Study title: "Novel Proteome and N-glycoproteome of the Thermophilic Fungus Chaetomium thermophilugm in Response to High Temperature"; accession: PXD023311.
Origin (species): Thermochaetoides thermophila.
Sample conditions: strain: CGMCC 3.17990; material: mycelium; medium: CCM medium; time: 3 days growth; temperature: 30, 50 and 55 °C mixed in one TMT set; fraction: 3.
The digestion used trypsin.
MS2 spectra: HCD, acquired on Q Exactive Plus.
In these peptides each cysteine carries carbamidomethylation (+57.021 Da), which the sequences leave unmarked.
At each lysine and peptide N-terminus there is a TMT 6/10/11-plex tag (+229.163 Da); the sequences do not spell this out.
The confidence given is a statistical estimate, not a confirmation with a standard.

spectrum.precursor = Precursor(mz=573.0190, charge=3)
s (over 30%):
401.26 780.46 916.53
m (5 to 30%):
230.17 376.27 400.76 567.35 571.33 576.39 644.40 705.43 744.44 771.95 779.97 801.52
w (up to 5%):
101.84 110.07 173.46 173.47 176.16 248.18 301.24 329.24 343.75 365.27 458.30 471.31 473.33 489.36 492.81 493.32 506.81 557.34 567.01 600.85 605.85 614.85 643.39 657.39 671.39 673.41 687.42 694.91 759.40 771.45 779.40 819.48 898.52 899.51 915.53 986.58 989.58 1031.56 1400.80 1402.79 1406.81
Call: VKDPNESIK
Match probability: 99%
Lower-ranked matches: -
Modified residues: only the fixed ones
Molecular formula: C68[13C]12H136N15[15N]3O22
Calculated monoisotopic mass: 1716.0390 Da
Precursor mass error: -2.2 ppm
Share of listed intensity explained: 65%
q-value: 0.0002
From protein: Lactoylglutathione lyase (CTHT_0043200, G0SAR3)
Location: 19-27
Organism: Chaetomium thermophilum
Precursor neutral mass: 1716.035 Da
Order not shown by the fragments: none
Interpreted peaks:
- 230.17: whole tag
- 301.24: a1+
- 329.24: b1+
- 343.75: b2++
- 376.27: y1+
- 401.26: b3++
- 489.36: y2+
- 506.81: b5++
- 567.01: parent-H2O+++
- 567.35: parent-NH3+++
- 571.33: b6++
- 576.39: y3+
- 605.85: b7-H2O++
- 614.85: b7++
- 671.39: b8++
- 687.42: y4-H2O+
- 694.91: y8++
- 705.43: y4+
- 801.52: b3+
- 819.48: y5+
- 898.52: y6-H2O+
- 899.51: y6-NH3+
- 916.53: y6+
- 1031.56: y7+